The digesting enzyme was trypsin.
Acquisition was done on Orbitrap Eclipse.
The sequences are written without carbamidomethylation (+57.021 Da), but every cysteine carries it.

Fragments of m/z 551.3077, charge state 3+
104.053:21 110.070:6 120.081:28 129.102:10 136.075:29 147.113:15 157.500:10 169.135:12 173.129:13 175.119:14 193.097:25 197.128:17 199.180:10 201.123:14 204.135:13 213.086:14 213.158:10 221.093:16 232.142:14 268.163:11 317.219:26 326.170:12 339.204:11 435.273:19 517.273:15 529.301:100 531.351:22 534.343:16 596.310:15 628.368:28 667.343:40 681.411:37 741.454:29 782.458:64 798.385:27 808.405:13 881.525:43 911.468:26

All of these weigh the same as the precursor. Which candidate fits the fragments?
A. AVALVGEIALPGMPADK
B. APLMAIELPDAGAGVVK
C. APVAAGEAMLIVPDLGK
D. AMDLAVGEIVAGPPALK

Select C (APVAAGEAMLIVPDLGK). Matched ions (b and y): 1 for A, 2 for B, 12 for C and 1 for D.

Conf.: 0.99
Peak annotations: {"104.053": "M immonium", "129.102": "y1-H2O", "147.113": "y1", "169.135": "int PV-CO", "197.128": "int PV", "204.135": "y2", "213.086": "int PD", "213.158": "int IV", "268.163": "b3", "317.219": "y3", "326.170": "int PDL", "339.204": "b4", "529.301": "y5", "596.310": "b7", "628.368": "y6", "667.343": "b8", "741.454": "y7", "798.385": "b9", "911.468": "b10"}